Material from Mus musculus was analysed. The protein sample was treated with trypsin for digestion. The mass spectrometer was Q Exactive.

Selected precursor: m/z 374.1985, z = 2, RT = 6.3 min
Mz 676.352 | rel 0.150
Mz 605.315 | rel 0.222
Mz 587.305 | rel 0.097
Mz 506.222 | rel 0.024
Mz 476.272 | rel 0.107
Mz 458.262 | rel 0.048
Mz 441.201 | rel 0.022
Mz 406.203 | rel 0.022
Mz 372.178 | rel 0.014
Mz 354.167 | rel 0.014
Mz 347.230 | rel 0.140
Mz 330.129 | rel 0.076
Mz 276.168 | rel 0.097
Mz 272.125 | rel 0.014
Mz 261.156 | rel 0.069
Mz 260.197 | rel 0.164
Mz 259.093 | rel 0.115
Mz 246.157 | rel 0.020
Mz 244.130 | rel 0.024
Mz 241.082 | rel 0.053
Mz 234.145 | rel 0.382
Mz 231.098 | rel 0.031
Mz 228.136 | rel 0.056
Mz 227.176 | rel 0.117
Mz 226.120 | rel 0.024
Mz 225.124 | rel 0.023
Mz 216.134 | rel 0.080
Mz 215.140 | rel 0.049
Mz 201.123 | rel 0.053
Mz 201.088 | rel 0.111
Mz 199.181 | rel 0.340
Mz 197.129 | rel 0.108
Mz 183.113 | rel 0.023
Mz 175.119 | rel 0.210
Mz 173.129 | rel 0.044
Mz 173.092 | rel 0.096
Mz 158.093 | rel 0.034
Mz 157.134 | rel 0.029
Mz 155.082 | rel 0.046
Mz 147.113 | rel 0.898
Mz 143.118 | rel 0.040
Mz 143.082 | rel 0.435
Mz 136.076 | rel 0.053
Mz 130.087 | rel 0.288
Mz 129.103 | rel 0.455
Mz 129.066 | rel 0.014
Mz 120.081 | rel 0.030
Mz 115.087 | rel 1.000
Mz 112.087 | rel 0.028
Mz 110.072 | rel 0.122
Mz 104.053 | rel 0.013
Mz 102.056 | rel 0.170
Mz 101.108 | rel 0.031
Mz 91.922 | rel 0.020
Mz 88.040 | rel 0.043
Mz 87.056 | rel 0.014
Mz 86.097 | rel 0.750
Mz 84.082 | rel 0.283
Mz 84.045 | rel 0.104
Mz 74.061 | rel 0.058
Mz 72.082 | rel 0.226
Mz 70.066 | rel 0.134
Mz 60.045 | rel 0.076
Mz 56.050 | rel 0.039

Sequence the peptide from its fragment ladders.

The precursor ion at m/z 374.1985 carries charge 2+, so its neutral mass is 746.382 Da.

y series, C-terminal residue first, counted from water plus a proton (19.018):
y1 147.113: +128.095 = K
y2 234.145: +87.032 = S
y3 347.230: +113.085 = L/I
y4 476.272: +129.042 = E
y5 605.315: +129.043 = E
y6 676.352: +71.037 = A
Whole peptide (MH+) minus the last y ion: 71.04 = A

b-ion ladder, read starting at the N-terminus, from a single proton (1.007):
b2 143.082: +142.075 = possibly A + A
b3 272.125: +129.043 = E

The matched sequence, AAEELSK, has a theoretical mass of 746.381 Da. The mass differences alone cannot distinguish L from I.

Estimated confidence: confident, 99%
Marked peaks:
  60.045 Imm-S
  84.045 Imm-E-H2O
  84.082 Imm-K-NH3
  86.097 Imm-L/I
  101.108 Imm-K
  102.056 Imm-E
  115.087 a2
  129.103 y1-H2O
  130.087 y1-NH3
  143.082 b2
  147.113 y1
  173.092 AE-CO internal
  173.129 LS-CO internal
  183.113 LS-H2O internal
  201.088 AE internal
  201.123 LS internal
  216.134 y2-H2O
  231.098 EE-CO internal
  234.145 y2
  241.082 EE-H2O internal
  244.130 a3
  259.093 EE internal
  272.125 b3
  330.129 AEE internal
  347.230 y3
  354.167 EEL-H2O internal
  372.178 EEL internal
  458.262 y4-H2O
  476.272 y4
  587.305 y5-H2O
  605.315 y5
  676.352 y6